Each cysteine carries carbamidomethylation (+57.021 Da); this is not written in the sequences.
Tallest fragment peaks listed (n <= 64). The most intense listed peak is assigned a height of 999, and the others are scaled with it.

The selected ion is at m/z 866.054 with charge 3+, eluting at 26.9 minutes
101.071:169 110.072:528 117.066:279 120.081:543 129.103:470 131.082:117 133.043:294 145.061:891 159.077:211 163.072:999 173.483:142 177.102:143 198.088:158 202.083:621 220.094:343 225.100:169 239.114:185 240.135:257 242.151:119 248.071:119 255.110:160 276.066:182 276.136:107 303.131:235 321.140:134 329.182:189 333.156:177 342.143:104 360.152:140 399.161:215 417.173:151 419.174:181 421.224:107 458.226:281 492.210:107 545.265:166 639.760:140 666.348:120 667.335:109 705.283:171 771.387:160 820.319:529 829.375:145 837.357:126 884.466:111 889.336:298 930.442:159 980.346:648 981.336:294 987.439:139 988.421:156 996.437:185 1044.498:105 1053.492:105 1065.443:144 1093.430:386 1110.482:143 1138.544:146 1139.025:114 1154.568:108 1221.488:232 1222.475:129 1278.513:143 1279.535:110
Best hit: KEAESCDCLQGFQLTHSLGGGTGSG, probability 0.99
PTMs: only the fixed ones
Calculated monoisotopic mass: 2595.1330 Da
Share of listed intensity explained: 71%
Cleavages seen: 16 of 24
Neutral mass: 2595.140 Da
Specificity: one end was not made by the enzyme
Explained peaks: y2+ (163.072); y2-H2O+ (145.061); b8+ (980.346); y3-H2O+ (202.083); F immonium (120.081); b7+ (820.319); H immonium (110.072); b9+ (1093.430); y3+ (220.094); C(cam) immonium (133.043); b4+ (458.226); b2-H2O+ (240.135); y4-H2O+ (303.131); b10+ (1221.488); int. GT (159.077); b3+ (329.182); b17++ (996.437); int. TH (239.114); int. CD (276.066); int. QGF (333.156); b6+ (705.283); int. HS (225.100); Q immonium (101.071); b5+ (545.265); y11+ (930.442); y6-H2O+ (417.173); y10+ (829.375); a9+ (1065.443); b11+ (1278.513); y5-H2O+ (360.152); b11++ (639.760); b17-H2O++ (987.439); y4+ (321.140); int. SC (248.071); int. LQ (242.151); int. GT-CO (131.082); y7+ (492.210); int. FQ (276.136)

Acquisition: Taxon: Mus musculus. The peptides come from proteins digested with trypsin. Which instrument and fragmentation? Q Exactive Plus and HCD.